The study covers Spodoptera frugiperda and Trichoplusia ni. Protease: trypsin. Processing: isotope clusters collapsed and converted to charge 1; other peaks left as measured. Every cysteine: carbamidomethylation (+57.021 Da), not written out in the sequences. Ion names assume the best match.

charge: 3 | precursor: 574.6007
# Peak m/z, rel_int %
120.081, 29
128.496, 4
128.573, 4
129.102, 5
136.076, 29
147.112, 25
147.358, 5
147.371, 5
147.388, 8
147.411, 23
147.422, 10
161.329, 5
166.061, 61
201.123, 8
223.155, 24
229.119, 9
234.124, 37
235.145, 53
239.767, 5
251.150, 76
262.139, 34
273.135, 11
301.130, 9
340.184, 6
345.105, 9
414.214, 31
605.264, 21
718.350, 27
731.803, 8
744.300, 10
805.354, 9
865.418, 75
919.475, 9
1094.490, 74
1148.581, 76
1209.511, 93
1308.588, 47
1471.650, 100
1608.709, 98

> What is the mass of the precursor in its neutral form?
Mass (neutral) 1720.780 Da, computed as (m/z − 1.00728) × 3.

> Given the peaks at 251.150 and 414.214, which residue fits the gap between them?
gap=163.064; residue=tyrosine (Y); residue mass=163.063

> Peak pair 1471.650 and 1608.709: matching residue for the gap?
The spacing of 137.059 matches histidine (H), whose residue mass is 137.059.

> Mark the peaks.
- 147.112: y1 +K
- 262.139: y2 +D
- 718.350: y6
- 865.418: y7 +F
- 1094.490: y10 +GGD
- 1209.511: y11 +D
- 605.264: y11++
- 1308.588: y12 +V
- 1471.650: y13 +Y
- 1608.709: y14 +H
- 251.150: b2 +IH
- 414.214: b3 +Y
- 129.102: y1-H2O
- 223.155: a2
- 273.135: internal HY-CO
- 301.130: internal HY
- 345.105: internal DGGD
- 120.081: imm. F
- 136.076: imm. Y

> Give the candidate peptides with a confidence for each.
IHYVDGGDFGNREDK
Confidence: 99%

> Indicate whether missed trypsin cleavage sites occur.
The peptide has 1, after R12.

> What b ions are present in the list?
b2 and b3.